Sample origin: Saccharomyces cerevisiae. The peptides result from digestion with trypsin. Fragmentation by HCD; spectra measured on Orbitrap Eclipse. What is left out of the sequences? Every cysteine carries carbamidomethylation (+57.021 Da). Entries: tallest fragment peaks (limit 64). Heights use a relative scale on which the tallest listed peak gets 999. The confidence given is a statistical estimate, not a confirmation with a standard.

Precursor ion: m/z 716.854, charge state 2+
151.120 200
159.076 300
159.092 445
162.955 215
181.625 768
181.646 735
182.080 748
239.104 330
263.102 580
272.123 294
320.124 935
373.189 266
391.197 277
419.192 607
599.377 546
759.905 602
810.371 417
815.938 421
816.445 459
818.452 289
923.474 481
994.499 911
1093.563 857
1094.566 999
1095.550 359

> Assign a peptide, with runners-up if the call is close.
LFDRYDIAVTGY
Est. probability: 99%

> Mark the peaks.
182.080: y1
239.104: y2
810.371: b6
923.474: b7
994.499: b8
1093.563: b9
1094.566: b9 isotope

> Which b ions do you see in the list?
b6, b7, b8 and b9.